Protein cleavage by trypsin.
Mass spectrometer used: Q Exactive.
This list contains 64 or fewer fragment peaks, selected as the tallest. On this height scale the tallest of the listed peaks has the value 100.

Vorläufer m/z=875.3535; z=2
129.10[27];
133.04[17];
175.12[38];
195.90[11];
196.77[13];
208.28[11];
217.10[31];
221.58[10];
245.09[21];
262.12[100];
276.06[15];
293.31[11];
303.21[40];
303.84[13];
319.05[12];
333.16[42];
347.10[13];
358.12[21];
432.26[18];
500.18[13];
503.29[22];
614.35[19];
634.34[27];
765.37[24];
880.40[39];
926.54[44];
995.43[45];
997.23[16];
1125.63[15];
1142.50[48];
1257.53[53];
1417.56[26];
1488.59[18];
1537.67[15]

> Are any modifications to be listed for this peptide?
Yes. To be listed: carbamidomethylation on C4.

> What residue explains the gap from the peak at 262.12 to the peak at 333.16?
For a gap of 71.04, the match is alanine (A), with residue mass 71.04.

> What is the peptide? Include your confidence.
* FNAC(cam)DFDDMMAEKR [99%]

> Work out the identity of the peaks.
y1	175.12
y2	303.21
y3	432.26
y4	503.29
y5	634.34
y6	765.37
y7	880.40
y8	995.43
y9	1142.50
y10	1257.53
y11	1417.56
y12	1488.59
b2	262.12
b3	333.16
b2-NH3	245.09
internal C(cam)D	276.06
internal AC(cam)D	347.10
immonium C(cam)	133.04

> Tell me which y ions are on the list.
y1, y2, y3, y4, y5, y6, y7, y8, y9, y10, y11 and y12.

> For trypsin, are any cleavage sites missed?
1 missed, following K13.

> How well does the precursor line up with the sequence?
Calculation gives m/z 875.3551, hence an error of -1.8 ppm.